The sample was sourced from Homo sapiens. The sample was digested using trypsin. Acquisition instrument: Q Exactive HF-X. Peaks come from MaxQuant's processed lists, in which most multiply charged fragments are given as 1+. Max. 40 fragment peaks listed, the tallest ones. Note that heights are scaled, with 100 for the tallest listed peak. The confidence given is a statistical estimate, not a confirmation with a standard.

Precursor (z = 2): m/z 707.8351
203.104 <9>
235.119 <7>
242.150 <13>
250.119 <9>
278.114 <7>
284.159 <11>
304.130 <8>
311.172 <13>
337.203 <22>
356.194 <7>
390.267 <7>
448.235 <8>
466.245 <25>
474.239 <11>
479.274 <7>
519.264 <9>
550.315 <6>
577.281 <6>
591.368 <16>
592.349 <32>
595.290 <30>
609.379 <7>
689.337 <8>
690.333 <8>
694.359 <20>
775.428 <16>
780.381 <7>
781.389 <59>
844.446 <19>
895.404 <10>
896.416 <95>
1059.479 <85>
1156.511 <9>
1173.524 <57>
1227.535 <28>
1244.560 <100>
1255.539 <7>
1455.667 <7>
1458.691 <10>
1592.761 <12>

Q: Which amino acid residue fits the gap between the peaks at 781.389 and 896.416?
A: The observed gap, 115.027, agrees with the residue mass of aspartate (D), 115.027.

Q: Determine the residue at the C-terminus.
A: Lysine, written K.

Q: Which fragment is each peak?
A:
ion	m/z
b3	242.150
NY-CO internal	250.119
NY internal	278.114
y3	337.203
b4	356.194
y4-H2O	448.235
y4	466.245
y5-H2O	577.281
y5	595.290
y6	694.359
y7	781.389
y8	896.416
y9	1059.479
y10	1173.524
y11-NH3	1227.535
y11	1244.560

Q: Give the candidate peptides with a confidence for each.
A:
* AVANYDSVEEGEK[Label:2H(4)] | almost certain, 99%

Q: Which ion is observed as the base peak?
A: m/z 1244.560, ion y11, the last 11 residues (ANYDSVEEGEK), charge 1+.

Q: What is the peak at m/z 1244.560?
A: The signal at m/z 1244.560 is annotated y11: the last 11 residues (ANYDSVEEGEK), charge 1+.

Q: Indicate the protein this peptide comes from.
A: Peroxisomal multifunctional enzyme type 2 (HSD17B4, P51659), residues 69 to 81.

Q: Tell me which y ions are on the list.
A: y3, y4, y5, y6, y7, y8, y9, y10 and y11.